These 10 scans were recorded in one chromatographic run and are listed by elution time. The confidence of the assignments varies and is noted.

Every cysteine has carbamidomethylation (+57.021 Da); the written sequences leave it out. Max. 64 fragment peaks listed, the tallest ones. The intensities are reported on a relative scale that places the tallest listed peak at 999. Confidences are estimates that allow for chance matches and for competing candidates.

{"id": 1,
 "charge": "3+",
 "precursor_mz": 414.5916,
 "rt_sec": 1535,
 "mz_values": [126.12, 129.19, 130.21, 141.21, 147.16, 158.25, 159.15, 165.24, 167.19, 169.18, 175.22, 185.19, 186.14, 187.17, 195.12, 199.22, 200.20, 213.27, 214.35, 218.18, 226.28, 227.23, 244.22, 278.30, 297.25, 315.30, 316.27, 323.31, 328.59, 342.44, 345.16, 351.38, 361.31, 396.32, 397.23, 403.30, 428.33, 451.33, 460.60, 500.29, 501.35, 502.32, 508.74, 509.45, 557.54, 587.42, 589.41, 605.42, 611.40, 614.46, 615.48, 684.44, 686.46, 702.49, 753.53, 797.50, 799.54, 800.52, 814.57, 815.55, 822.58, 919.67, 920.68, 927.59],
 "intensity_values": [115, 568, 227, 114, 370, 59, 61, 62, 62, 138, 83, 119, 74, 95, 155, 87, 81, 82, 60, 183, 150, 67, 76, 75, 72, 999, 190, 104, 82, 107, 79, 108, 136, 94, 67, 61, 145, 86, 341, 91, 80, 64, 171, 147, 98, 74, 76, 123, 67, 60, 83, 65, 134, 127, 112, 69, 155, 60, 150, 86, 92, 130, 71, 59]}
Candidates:
#1 KPPPPT(-18.01)TLIPAK [0.50]
#2 KPPPPTT(-18.01)LIPAK [0.40]
Localization is not certain.
Protein match: Titin (TTN, Q8WZ42)
Assignments (best match): 129.19 -> y1-H2O; 147.16 -> y1; 158.25 -> y3²⁺; 218.18 -> y2; 226.28 -> b2; 297.25 -> y3-H2O; 315.30 -> y3; 323.31 -> b3; 342.44 -> b7-H2O²⁺; 351.38 -> b7²⁺; 428.33 -> y4; 460.60 -> y9²⁺; 508.74 -> y10²⁺; 557.54 -> y11²⁺; 684.44 -> b7-NH3; 797.50 -> b8-NH3; 814.57 -> b8; 815.55 -> b8 M+1; 822.58 -> y8; 919.67 -> y9; 920.68 -> y9 M+1; 927.59 -> b9

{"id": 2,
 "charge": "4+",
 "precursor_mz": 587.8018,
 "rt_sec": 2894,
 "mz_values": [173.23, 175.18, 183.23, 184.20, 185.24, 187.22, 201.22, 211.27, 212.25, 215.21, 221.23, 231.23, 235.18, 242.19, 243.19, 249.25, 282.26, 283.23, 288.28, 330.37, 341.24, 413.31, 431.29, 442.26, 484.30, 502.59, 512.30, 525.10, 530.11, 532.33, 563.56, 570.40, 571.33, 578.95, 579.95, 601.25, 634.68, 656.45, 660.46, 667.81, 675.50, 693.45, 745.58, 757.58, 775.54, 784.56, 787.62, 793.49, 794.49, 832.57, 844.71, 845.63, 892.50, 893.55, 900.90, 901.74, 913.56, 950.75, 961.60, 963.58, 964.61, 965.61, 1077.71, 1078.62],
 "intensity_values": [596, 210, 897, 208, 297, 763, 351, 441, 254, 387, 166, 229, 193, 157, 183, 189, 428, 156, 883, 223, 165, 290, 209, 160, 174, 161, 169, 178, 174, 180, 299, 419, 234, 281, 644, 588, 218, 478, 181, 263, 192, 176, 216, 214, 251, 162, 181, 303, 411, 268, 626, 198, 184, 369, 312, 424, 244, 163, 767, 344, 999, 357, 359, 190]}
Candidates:
#1 EAFTVIDQN(+0.98)RDGIIDKEDLR [0.35]
#2 EAFTVIDQ(+0.98)NRDGIIDKEDLR [0.30]
#3 EAFTVIDQNR(+0.98)DGIIDKEDLR [0.15]
#4 EAFTVIDQNRDGIIDKEDLR as its M+1 isotope [0.10]
Protein match: Myosin regulatory light chain 11 (MYL11, Q96A32)
Assignments (best match): 173.23 -> a2; 175.18 -> y1; 201.22 -> b2; 288.28 -> y2; 431.29 -> b4-H2O; 525.10 -> y13³⁺; 530.11 -> y9²⁺ or b5-H2O; 532.33 -> y4; 563.56 -> y14³⁺; 601.25 -> y15³⁺; 660.46 -> y5; 667.81 -> y17³⁺; 775.54 -> y6; 787.62 -> b14²⁺; 844.71 -> y14²⁺ or b15²⁺; 900.90 -> y15²⁺; 950.75 -> y16²⁺

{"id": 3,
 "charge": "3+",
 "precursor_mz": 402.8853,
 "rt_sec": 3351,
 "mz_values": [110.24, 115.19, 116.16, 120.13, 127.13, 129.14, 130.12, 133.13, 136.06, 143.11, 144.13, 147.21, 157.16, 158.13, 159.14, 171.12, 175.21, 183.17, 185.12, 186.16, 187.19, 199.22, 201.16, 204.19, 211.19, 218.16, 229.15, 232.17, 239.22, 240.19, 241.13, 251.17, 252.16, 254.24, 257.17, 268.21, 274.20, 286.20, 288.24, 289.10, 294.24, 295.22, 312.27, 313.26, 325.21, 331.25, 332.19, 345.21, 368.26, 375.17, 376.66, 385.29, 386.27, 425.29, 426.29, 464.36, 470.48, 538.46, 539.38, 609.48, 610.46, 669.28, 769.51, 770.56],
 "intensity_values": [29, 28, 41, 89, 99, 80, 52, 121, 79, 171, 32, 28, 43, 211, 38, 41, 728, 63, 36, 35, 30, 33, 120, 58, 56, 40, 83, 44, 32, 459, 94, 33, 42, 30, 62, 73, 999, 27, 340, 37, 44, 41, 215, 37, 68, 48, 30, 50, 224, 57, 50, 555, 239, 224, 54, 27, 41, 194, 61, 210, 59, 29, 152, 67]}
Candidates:
#1 D(-18.01)GLGLCALIHR [0.85]
#2 something unlisted [0.15]
Share of listed intensity explained: 47% | Cleavages seen: 8 of 10 | Protein match: Alpha-actinin-2 (ACTN2, P35609)
Assignments: 110.24 -> imm H; 127.13 -> a2; 158.13 -> y1-NH3; 175.21 -> y1; 240.19 -> a3; 268.21 -> b3; 312.27 -> y2; 325.21 -> b4; 385.29 -> y6²⁺; 425.29 -> y3; 426.29 -> y3 M+1; 470.48 -> y8²⁺; 538.46 -> y4; 539.38 -> y4 M+1; 609.48 -> y5; 610.46 -> y5 M+1; 769.51 -> y6; 770.56 -> y6 M+1

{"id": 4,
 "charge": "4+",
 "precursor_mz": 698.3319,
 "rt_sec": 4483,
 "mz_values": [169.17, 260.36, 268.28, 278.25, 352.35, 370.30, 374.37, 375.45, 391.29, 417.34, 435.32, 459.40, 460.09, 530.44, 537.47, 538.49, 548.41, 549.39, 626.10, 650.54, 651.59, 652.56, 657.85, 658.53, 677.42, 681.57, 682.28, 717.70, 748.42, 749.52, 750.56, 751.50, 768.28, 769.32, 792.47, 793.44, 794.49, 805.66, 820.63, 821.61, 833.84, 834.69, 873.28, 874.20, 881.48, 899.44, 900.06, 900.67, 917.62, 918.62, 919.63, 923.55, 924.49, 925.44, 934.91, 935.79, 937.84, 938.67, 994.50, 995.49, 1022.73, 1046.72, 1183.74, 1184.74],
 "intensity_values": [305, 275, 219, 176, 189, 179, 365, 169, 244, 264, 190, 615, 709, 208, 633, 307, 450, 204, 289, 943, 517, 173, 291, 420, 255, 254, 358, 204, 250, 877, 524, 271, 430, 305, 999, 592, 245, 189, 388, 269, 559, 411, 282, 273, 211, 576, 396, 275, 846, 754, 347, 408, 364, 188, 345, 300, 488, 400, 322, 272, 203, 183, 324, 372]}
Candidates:
#1 (+27.99)-YDKIEDMAMMTHLHEPAVLYNLK [0.85]
#2 something unlisted [0.15]
Share of listed intensity explained: 58% | Cleavages seen: 18 of 22
Assignments: 260.36 -> y2; 374.37 -> y3; 417.34 -> b3-H2O; 435.32 -> b3; 459.40 -> y8²⁺; 530.44 -> b4-H2O; 537.47 -> y4; 548.41 -> b4; 549.39 -> b4 M+1; 650.54 -> y5; 651.59 -> y5 M+1; 657.85 -> b16³⁺; 677.42 -> b5; 681.57 -> b17³⁺; 717.70 -> y12²⁺; 749.52 -> y6; 750.56 -> y6 M+1; 768.28 -> y13²⁺; 792.47 -> b6; 793.44 -> b6 M+1; 820.63 -> y7; 833.84 -> y14²⁺; 873.28 -> b14²⁺; 899.44 -> y15²⁺; 917.62 -> y8; 923.55 -> b7; 934.91 -> y16²⁺; 937.84 -> b15²⁺; 994.50 -> b8; 1046.72 -> y9; 1183.74 -> y10

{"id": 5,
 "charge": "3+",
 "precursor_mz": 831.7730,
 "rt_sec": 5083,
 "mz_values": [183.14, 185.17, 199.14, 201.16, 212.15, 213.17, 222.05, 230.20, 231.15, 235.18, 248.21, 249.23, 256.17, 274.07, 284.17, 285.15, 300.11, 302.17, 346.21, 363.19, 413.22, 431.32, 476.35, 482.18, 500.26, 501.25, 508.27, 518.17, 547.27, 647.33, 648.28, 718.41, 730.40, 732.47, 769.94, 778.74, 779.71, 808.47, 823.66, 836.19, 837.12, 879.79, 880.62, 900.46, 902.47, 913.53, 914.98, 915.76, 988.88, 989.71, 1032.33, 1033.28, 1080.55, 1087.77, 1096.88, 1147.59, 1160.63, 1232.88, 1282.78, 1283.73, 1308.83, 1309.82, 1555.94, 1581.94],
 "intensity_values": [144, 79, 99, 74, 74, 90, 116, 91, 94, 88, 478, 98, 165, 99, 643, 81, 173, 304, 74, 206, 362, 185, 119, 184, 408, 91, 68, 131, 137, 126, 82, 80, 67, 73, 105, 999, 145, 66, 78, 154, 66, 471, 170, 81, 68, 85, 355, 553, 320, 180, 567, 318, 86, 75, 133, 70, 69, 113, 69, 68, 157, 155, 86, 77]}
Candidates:
#1 (+27.99)-TATESFASDPILYRPVAVALDTK [0.90]
Share of listed intensity explained: 65% | Cleavages seen: 14 of 22 | Protein match: Pyruvate kinase PKM (PKM, P14618)
Assignments: 183.14 -> b2-H2O; 201.16 -> b2; 230.20 -> y2-H2O; 231.15 -> y2-NH3; 248.21 -> y2; 274.07 -> y5²⁺ or a3; 284.17 -> b3-H2O; 302.17 -> b3; 346.21 -> y3-NH3; 363.19 -> y3; 413.22 -> b4-H2O; 431.32 -> b4; 476.35 -> y4; 500.26 -> b5-H2O; 501.25 -> b5-H2O M+1; 518.17 -> b5; 547.27 -> y5; 647.33 -> b6-H2O; 718.41 -> b7-H2O; 730.40 -> y13²⁺; 769.94 -> y14-NH3²⁺ or y14-H2O²⁺; 778.74 -> y14²⁺; 836.19 -> y15²⁺; 879.79 -> y16²⁺; 913.53 -> y9; 914.98 -> y17²⁺; 988.88 -> y18²⁺; 1032.33 -> y19²⁺; 1087.77 -> y20-H2O²⁺; 1096.88 -> y20²⁺; 1147.59 -> y21²⁺; 1555.94 -> y14

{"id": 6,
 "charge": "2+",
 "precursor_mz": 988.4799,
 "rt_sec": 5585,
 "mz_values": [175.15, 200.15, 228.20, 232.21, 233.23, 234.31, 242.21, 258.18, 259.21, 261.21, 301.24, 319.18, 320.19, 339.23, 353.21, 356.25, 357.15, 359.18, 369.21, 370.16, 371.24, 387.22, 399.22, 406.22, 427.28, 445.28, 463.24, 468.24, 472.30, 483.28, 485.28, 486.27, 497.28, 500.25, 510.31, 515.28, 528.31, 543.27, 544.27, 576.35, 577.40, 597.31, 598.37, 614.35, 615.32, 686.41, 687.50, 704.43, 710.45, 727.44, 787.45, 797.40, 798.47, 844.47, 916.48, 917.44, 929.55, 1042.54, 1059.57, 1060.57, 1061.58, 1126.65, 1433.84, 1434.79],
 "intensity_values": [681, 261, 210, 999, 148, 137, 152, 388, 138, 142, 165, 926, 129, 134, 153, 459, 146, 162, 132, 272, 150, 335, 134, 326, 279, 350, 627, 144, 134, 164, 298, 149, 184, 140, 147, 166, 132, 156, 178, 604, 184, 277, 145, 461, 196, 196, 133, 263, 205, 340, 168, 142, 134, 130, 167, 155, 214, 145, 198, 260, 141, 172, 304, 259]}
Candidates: none found

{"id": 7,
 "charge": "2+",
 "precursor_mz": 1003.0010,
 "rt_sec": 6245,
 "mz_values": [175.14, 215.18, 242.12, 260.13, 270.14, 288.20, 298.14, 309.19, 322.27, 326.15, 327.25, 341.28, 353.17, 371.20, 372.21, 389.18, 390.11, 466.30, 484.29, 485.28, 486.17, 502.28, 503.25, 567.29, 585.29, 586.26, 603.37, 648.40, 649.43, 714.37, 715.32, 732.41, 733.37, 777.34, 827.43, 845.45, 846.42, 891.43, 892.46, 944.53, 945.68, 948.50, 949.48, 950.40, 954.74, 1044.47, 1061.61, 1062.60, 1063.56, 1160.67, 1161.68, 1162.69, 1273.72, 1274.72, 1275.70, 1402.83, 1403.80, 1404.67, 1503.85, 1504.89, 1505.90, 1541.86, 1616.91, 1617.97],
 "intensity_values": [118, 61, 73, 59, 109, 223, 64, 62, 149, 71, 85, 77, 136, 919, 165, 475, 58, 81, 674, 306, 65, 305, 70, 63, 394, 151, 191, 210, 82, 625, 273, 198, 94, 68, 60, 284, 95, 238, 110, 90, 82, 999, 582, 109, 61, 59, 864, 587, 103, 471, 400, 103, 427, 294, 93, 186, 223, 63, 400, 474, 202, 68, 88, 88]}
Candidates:
#1 (+27.99)-TSATITELVIGNEYYFR [0.80]
#2 TS(+27.99)ATITELVIGNEYYFR [0.05]
#3 something unlisted [0.15]
Localization is not certain.
Protein match: Myosin-binding protein C, slow-type (MYBPC1, Q00872)
Assignments (best match): 175.14 -> y1; 260.13 -> a3; 270.14 -> b3-H2O; 288.20 -> b3; 322.27 -> y2; 371.20 -> b4-H2O; 372.21 -> b4-H2O M+1; 389.18 -> b4; 390.11 -> b4 M+1; 484.29 -> b5-H2O; 502.28 -> b5; 503.25 -> b5 M+1; 585.29 -> b6-H2O; 586.26 -> b6-H2O M+1; 603.37 -> b6; 648.40 -> y4; 649.43 -> y4 M+1; 714.37 -> b7-H2O; 715.32 -> b7-H2O M+1; 732.41 -> b7; 733.37 -> b7 M+1; 777.34 -> y5; 827.43 -> b8-H2O; 845.45 -> b8; 846.42 -> b8 M+1; 891.43 -> y6; 892.46 -> y6 M+1; 944.53 -> b9; 948.50 -> y7; 949.48 -> y7 M+1; 1044.47 -> y8-NH3; 1061.61 -> y8; 1062.60 -> y8 M+1; 1160.67 -> y9; 1161.68 -> y9 M+1; 1273.72 -> y10; 1274.72 -> y10 M+1; 1402.83 -> y11; 1503.85 -> y12; 1616.91 -> y13; 1617.97 -> y13 M+1

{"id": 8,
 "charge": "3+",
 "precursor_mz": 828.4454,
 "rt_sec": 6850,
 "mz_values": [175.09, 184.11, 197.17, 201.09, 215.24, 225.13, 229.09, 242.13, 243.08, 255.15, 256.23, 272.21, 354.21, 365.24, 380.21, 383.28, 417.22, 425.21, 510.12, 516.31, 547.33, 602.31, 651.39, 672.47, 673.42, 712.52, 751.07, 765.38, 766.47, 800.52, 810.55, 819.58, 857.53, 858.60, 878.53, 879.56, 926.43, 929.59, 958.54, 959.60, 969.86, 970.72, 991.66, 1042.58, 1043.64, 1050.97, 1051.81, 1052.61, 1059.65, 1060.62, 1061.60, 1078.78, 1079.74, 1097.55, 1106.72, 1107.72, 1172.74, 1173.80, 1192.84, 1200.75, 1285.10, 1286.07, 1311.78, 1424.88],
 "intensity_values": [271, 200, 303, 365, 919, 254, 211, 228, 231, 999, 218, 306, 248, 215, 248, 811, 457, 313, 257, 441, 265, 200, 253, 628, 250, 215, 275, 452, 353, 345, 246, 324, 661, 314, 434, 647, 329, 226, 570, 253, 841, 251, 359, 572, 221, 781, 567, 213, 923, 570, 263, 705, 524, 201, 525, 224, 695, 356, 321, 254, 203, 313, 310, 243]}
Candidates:
#1 (+27.99)-LLQYSDALEHLLTTGQGVVLER [0.75]
#2 something unlisted [0.25]
Assignments: 175.09 -> y1; 255.15 -> b2; 365.24 -> b3-H2O; 383.28 -> b3; 417.22 -> y3; 516.31 -> y4; 672.47 -> y6; 673.42 -> y6 M+1; 800.52 -> y7; 819.58 -> b7; 857.53 -> y8; 858.60 -> y8 M+1; 958.54 -> y9; 959.60 -> y9 M+1; 969.86 -> y18²⁺; 1050.97 -> y19²⁺; 1059.65 -> y10; 1060.62 -> y10 M+1; 1172.74 -> y11; 1173.80 -> y11 M+1; 1311.78 -> b11; 1424.88 -> b12

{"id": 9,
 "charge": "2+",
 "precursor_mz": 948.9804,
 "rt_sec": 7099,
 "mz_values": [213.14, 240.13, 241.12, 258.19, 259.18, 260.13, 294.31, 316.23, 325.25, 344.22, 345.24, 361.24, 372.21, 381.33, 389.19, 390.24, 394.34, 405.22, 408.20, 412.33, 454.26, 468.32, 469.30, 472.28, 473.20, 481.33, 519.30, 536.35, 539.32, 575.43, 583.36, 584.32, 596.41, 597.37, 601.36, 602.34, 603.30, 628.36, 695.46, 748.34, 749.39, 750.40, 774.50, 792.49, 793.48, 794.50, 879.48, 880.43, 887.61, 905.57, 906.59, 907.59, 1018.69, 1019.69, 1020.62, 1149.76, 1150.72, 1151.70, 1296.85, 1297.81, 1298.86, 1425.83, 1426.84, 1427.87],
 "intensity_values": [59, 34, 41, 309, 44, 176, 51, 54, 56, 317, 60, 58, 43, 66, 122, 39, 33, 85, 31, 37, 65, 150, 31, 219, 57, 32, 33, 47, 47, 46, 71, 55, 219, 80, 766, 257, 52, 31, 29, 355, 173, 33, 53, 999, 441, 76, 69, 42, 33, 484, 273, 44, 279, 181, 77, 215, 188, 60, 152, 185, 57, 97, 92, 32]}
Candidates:
#1 (+27.99)-LAMQEFMILPVGASSFK [0.90]
Share of listed intensity explained: 77% | Cleavages seen: 14 of 16 | Protein match: Beta-enolase (ENO3, P13929)
Assignments: 213.14 -> b2; 294.31 -> y2; 316.23 -> a3; 344.22 -> b3; 381.33 -> y3; 454.26 -> b4-H2O; 468.32 -> y4; 469.30 -> y4 M+1; 472.28 -> b4; 473.20 -> b4 M+1; 539.32 -> y5; 575.43 -> y11²⁺; 583.36 -> b5-H2O; 596.41 -> y6; 597.37 -> y6 M+1; 601.36 -> b5; 602.34 -> b5 M+1; 695.46 -> y7; 748.34 -> b6; 749.39 -> b6 M+1; 774.50 -> y8-H2O; 792.49 -> y8; 793.48 -> y8 M+1; 879.48 -> b7; 880.43 -> b7 M+1; 887.61 -> y9-H2O; 905.57 -> y9; 906.59 -> y9 M+1; 1018.69 -> y10; 1019.69 -> y10 M+1; 1149.76 -> y11; 1150.72 -> y11 M+1; 1296.85 -> y12; 1425.83 -> y13; 1426.84 -> y13 M+1

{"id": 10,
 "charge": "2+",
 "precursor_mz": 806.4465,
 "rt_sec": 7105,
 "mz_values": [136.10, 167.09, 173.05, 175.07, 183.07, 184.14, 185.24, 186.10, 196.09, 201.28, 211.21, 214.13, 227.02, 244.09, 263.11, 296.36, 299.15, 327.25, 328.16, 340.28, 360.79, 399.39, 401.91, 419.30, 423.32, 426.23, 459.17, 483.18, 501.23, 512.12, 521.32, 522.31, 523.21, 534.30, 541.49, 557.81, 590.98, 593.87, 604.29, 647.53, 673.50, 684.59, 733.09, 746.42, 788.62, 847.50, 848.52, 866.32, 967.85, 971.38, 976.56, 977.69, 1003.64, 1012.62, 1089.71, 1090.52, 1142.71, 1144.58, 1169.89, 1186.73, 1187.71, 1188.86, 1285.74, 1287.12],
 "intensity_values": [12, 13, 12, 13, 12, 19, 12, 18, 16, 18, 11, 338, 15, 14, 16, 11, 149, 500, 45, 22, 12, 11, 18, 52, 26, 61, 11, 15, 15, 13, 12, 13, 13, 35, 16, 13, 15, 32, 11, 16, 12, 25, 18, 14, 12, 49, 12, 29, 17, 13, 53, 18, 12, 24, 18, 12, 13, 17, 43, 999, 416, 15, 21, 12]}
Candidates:
#1 (+27.99)-GQLVPLETVLDMLR [0.90]
Share of listed intensity explained: 77% | Cleavages seen: 7 of 13 | Protein match: Adenylate kinase isoenzyme 1 (AK1, P00568)
Assignments: 214.13 -> b2; 299.15 -> a3; 327.25 -> b3; 419.30 -> y3; 426.23 -> b4; 534.30 -> y4; 593.87 -> y10²⁺; 847.50 -> y7; 976.56 -> y8; 977.69 -> y8 M+1; 1186.73 -> y10; 1187.71 -> y10 M+1; 1285.74 -> y11

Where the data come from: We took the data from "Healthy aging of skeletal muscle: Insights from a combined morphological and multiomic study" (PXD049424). Source species: Homo sapiens. Label-free proteomic profiling of healthy human skeletal muscle biopsies from two groups, to describe molecular differences in muscle under physiological conditions. The proteomes of the two groups were compared as part of a combined morphological, transcriptomic and proteomic study. Enzyme used for proteolysis: trypsin. Fragmentation: HCD; instrument: Orbitrap Fusion Lumos. Low-resolution MS/MS; allow 0.5 m/z on fragment masses.